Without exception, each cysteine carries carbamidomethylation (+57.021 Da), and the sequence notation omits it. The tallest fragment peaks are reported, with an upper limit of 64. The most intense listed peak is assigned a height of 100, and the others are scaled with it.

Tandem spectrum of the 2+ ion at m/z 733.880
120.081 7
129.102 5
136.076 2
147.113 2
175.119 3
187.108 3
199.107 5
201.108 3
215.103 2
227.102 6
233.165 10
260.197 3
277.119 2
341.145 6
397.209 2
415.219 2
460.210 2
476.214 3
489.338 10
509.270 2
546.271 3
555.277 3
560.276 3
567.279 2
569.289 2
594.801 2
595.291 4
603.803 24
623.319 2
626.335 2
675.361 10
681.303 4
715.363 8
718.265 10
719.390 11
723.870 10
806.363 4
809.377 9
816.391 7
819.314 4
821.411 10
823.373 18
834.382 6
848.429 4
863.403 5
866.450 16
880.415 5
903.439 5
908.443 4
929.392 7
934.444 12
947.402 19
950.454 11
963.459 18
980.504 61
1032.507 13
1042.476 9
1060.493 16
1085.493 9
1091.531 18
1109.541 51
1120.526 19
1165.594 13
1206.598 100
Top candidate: FLPENFDDTKLK
Probability correct: 99%
Elemental formula: C68H103N15O21; Backbone bonds with an ion: 7 of 11; Residues whose order the peaks leave open: F1-L2, N5-F6, T9-K10
Fragment matches: 1206.598 = y10 | 980.504 = y8 | 1109.541 = y9 | 603.803 = y10²⁺ | 1091.531 = y9-H2O | 719.390 = y6 | 718.265 = internal PENFDD | 489.338 = y4 | 233.165 = a2 | 120.081 = F immonium | 341.145 = internal PEN | 227.102 = internal PE | 129.102 = y1-H2O | 199.107 = internal PE-CO | 260.197 = y2 | 546.271 = y9-H2O²⁺ | 555.277 = y9²⁺ | 147.113 = y1 | 594.801 = y10-H2O²⁺

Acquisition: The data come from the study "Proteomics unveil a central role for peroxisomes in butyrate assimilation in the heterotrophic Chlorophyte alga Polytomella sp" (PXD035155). This sample is of Polytomella sp. SAG 198.80 origin. Sample conditions: strain: SAG 198.80; material: cells; medium: HBP medium with butyrate (1 gC/L); time: exponential growth phase. Enzymatic digestion was performed using trypsin. Measurements were performed with Q Exactive HF as the instrument.